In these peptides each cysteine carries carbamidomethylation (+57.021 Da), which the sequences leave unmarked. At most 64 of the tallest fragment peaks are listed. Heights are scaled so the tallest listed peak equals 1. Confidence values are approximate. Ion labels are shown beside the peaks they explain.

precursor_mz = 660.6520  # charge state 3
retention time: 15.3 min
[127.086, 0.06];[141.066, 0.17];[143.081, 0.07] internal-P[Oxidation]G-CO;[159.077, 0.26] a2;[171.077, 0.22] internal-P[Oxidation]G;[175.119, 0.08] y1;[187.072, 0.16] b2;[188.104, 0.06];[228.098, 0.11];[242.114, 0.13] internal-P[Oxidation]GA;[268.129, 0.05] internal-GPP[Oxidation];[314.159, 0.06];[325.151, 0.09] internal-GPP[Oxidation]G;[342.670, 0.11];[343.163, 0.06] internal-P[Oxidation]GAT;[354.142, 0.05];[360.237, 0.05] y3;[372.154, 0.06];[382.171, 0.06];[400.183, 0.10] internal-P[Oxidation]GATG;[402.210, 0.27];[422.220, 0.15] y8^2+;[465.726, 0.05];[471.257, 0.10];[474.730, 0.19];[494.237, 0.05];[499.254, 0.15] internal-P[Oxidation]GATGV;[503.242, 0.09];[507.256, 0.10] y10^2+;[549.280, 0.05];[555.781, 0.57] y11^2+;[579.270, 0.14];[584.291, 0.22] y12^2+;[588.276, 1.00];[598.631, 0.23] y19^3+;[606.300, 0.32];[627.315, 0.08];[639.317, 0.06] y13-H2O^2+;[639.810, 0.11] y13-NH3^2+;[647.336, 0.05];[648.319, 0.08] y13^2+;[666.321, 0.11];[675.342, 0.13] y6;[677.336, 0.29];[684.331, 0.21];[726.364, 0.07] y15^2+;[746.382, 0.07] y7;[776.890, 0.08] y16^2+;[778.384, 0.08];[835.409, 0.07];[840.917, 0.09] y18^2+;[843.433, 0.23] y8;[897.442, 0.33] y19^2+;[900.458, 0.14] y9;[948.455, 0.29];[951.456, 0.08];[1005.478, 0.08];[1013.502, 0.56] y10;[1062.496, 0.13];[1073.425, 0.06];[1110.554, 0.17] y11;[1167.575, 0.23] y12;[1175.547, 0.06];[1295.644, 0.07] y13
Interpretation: GEP[Oxidation]GATGVQGPP[Oxidation]GPAGEEGKR - 0.90
Modified residues: oxidation on P3 and oxidation on P12 | Formula: C81H130N26O32 | Monoisotopic mass: 1978.9344 Da | Mass error: -0.1 ppm | Matched intensity: 53% | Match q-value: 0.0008 | Species: Mus musculus | Neutral mass: 1978.934 Da

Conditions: Biological source: Mus musculus. Sample conditions: material: extracellular matrix deposited by neonatal dermal fibroblasts; genotype: Spag17 heterozygous; extract: decellularized matrix, urea solubilized, deglycosylated, Lys-C/trypsin digest. Enzyme: trypsin. Instrument | LTQ Orbitrap Velos.